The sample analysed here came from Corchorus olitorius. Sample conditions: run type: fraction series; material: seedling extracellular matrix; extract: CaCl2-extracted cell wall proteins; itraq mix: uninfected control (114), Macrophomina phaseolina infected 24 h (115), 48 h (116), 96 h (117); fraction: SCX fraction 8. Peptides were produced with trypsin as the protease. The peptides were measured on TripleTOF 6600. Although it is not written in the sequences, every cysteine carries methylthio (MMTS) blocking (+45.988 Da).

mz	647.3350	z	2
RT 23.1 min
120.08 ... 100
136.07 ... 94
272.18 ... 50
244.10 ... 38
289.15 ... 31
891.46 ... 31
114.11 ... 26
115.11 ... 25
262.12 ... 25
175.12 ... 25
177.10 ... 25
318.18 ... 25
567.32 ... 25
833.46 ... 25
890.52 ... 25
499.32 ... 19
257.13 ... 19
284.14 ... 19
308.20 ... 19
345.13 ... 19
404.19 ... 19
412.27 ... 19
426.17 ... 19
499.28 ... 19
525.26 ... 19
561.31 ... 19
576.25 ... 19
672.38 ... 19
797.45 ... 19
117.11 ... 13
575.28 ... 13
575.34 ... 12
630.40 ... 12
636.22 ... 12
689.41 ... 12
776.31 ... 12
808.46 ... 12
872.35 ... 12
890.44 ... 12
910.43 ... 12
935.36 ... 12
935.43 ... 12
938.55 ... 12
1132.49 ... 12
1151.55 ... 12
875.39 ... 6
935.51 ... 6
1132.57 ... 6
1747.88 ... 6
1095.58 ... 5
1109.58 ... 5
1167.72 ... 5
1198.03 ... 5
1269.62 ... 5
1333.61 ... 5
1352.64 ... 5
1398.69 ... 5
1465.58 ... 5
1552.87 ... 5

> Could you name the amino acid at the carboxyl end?
Residue: arginine (R).

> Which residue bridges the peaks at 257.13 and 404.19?
Observed difference: 147.06. Matching residue: phenylalanine (F). Residue mass: 147.07.

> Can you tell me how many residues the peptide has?
13 residues long.

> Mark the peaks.
y1 +R at 175.12, y2 +N at 289.15, y7 at 833.46, y8 +G at 890.52, y11 +GGF at 1151.55, b4 at 257.13, b5 +F at 404.19, b10 at 891.46, GFI internal at 318.18, immonium F at 120.08

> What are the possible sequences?
AAGGFGGFIINNR (firm)

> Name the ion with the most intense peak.
m/z 120.08 is identified as immonium F, representing the immonium ion of phenylalanine.

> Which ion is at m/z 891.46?
At m/z 891.46 the ion is b10, which denotes the first 10 residues (AAGGFGGFII), charge 1+.

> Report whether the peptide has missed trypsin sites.
Zero.